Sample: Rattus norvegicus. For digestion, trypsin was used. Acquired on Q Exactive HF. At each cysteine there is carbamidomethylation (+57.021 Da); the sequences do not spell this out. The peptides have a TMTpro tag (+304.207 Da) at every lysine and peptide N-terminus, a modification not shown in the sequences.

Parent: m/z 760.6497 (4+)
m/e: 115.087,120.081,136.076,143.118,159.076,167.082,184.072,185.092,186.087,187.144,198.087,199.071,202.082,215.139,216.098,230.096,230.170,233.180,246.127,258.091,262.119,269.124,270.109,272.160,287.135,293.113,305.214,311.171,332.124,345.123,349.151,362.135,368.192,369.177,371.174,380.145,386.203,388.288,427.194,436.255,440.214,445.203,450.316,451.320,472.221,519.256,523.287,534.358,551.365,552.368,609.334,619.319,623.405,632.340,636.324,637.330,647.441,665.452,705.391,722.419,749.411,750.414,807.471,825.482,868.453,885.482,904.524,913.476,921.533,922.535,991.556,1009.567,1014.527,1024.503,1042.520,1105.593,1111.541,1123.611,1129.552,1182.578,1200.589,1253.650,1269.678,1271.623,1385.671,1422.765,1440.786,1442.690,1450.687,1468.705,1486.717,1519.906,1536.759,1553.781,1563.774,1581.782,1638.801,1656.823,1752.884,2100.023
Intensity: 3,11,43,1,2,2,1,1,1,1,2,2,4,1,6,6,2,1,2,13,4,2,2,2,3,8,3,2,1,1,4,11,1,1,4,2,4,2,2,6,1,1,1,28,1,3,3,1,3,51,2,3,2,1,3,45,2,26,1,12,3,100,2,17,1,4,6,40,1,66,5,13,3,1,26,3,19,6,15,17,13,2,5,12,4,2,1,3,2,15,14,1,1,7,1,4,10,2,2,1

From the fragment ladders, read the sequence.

The precursor m/z of 760.6497 at charge 4+ translates to a neutral mass of 3038.570 Da.

From a start of water plus a proton (19.018), the y ions read from the C-terminal end:
y1 451.320: +432.302 = K(+304.21)
y2 552.368: +101.048 = T
y3 665.452: +113.084 = L/I
y4 825.482: +160.030 = C(+57.02)
y5 922.535: +97.053 = P
y6 1009.567: +87.032 = S
y7 1123.611: +114.044 = N
y(n) 1440.786: +317.175 = residues not identified by this step
Spacing between the final y ion and MH+: 1598.79 = residues not identified by this step

b ladder as read from the N-terminus, with a proton (1.007) as the base:
b1 436.255: +435.248 = M with the terminal +304.21
b2 523.287: +87.032 = S
b3 637.330: +114.043 = N
b4 750.414: +113.084 = L/I
b5 913.476: +163.062 = Y
b6 1042.520: +129.044 = E
b7 1129.552: +87.032 = S
b8 1200.589: +71.037 = A
b9 1271.623: +71.034 = A
b10 1385.671: +114.048 = N
b11 1486.717: +101.046 = T
b13 1656.823: +170.106 = possibly A + V, or G + L/I (order not shown)

The complement of y 1440.786 lies 113.08 from b 1486.717: L/I
The complement of y 1440.786 lies 57.02 from b 1656.823: G
The complement of y 1123.611 lies 260.15 from b 1656.823: possibly F + L/I (order not shown)

That gives MSNLYESAANTLG[260.15 Da]NSPCLTK; these steps do not settle the rest. L stands for leucine or isoleucine, which have the same mass.

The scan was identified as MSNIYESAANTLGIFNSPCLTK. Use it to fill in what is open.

260.15 Da is IF, whose residues add up to 260.152.
Calculated mass 3038.570 Da; observed 3038.570 Da.

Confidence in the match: high
Matched peaks:
  750.41 b4
  922.54 y5
  552.37 y2
  637.33 b3
  136.08 Imm-Y
  913.48 b5
  451.32 y1
  1042.52 b6
  665.45 y3
  1111.54 b7-H2O
  825.48 y4
  1182.58 b8-H2O
  1129.55 b7
  1468.71 b11-H2O
  1486.72 b11
  258.09 int. PC
  1009.57 y6
  1200.59 b8
  1271.62 b9
  722.42 a4
  120.08 Imm-F
  362.14 int. YES-H2O
  1638.80 b13-H2O
  293.11 int. YE
  436.26 b1
  904.52 y5-H2O
  230.10 int. PC-CO
  1123.61 y7
  216.10 int. NT
  991.56 y6-H2O
  1581.78 b12-H2O
  349.15 int. FNS
  262.12 int. FN
  202.08 int. SN
  386.20 int. NTLG
  1385.67 b10
  371.17 int. PCL
  885.48 a5
  1105.59 y7-H2O
  287.14 int. ANT
  1014.53 a6
  305.21 intact tag
  523.29 b2
  619.32 b3-H2O
  807.47 y4-H2O
  1422.77 y10-H2O
  272.16 int. TLG
  269.12 int. ANT-H2O
  1656.82 b13
  647.44 y3-H2O
  198.09 int. NT-H2O
  1752.88 b14-NH3
  609.33 a3
  380.15 int. YES
  1253.65 y8-NH3
  159.08 int. SA
  167.08 int. SP-H2O
  215.14 int. TL
  1440.79 y10
  472.22 int. PCLT
  534.36 y2-H2O
  186.09 int. AN
  345.12 int. SPC
  2100.02 b17-H2O
  185.09 int. SP
  187.14 int. TL-CO
  1024.50 b6-H2O
  184.07 int. SN-H2O